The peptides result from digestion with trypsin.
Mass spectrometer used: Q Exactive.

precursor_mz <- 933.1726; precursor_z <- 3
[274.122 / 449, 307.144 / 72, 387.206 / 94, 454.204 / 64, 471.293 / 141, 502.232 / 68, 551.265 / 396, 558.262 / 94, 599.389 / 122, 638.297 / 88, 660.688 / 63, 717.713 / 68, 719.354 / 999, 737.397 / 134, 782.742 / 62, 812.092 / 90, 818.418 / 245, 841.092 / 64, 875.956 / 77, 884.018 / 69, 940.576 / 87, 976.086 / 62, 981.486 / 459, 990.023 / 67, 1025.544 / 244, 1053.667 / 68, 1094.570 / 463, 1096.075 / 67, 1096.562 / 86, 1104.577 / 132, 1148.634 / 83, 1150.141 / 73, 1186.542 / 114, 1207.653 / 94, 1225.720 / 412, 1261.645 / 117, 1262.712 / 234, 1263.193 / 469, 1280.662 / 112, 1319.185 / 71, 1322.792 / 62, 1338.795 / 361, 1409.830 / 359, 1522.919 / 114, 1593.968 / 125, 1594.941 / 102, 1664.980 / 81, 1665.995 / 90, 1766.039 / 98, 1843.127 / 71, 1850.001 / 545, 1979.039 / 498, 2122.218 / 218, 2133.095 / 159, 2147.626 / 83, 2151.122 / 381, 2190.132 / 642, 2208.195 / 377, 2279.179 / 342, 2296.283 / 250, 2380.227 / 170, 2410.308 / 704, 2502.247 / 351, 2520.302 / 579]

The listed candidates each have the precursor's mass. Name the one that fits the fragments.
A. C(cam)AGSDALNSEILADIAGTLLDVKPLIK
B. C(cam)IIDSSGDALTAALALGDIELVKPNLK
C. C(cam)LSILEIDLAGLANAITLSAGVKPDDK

Answer: B, C(cam)IIDSSGDALTAALALGDIELVKPNLK. Matches among the b and y ions: 0 for A, 18 for B and 2 for C.

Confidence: confident, 99%
Explained peaks:
471.293: y4+
599.389: y5+
940.576: y8+
1053.667: y9+
1225.720: y11+
1338.795: y12+
1409.830: y13+
1522.919: y14+
1593.968: y15+
1664.980: y16+
1766.039: y17+
2122.218: y21+
2296.283: y23+
1148.634: y23++
1262.712: y25++
274.122: b2+
387.206: b3+
502.232: b4+
1186.542: b12-H2O+
2520.302: b25-H2O+
1665.995: y16+ M+1
Apparently also in the isolation window: GGTTHLGLPVFNTVREAVEATGATASVIYVPAPFC(cam)K, charge 4, m/z 933.49; its peaks: y2+ 307.144, b5+ 454.204, y4+ 551.265, y6+ 719.354, b8+ 737.397, y7+ 818.418, y8+ 981.486, y9+ 1094.570, y11+ 1280.662, b18+ 1850.001, b19+ 1979.039, b21+ 2151.122, b23+ 2279.179, b24+ 2380.227